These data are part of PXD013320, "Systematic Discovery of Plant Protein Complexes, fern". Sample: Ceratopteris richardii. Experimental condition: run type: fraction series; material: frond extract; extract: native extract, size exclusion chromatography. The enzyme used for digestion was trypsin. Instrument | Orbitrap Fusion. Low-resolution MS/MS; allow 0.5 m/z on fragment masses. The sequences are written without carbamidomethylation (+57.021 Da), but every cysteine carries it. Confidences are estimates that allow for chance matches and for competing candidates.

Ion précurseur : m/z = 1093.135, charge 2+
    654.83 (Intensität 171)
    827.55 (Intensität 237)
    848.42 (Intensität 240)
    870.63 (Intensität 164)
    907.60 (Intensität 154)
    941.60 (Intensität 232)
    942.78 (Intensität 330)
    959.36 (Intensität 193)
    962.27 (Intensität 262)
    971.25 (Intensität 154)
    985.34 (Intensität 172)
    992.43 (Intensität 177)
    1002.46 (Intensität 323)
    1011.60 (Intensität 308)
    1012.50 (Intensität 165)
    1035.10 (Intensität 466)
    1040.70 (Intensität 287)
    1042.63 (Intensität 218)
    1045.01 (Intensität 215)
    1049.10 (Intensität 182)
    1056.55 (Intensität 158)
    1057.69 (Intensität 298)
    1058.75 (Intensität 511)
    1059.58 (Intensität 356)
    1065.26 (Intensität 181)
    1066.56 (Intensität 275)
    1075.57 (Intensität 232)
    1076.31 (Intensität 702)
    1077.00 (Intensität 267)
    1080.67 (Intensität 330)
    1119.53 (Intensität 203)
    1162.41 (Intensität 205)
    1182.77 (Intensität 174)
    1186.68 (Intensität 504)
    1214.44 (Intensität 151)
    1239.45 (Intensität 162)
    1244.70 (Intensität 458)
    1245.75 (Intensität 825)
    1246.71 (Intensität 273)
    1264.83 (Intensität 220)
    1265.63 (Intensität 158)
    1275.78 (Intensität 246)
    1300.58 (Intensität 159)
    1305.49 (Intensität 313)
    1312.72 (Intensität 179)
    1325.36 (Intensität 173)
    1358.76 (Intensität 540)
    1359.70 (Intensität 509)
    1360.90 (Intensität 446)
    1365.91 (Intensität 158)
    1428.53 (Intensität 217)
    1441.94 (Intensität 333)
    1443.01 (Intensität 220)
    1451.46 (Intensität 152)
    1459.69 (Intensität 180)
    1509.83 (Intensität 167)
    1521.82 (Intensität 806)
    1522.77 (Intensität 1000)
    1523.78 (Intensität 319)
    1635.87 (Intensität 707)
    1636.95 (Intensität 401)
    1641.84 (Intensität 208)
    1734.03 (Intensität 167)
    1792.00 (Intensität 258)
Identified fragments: {"b8": 827.55, "b9": 941.60, "y11": 1244.70, "b12": 1264.83, "b12 iso1": 1265.63, "y12": 1358.76, "y12 iso1": 1359.70, "y13": 1521.82, "y15": 1734.03}
Interpretation: VPVVGVIYNPILNELFTAVK - very likely, 90%
Modified residues: none
Molecular formula: C105H169N23O27
Calculated monoisotopic mass: 2184.2558 Da
Matched intensity: 17%
From protein: Inositol-1-monophosphatase (KP509_30G067000, A0A8T2R542)
Measured neutral mass: 2184.255 Da
Order not shown by the fragments: V1-G5, V6-I7, P10-L12, N13-K20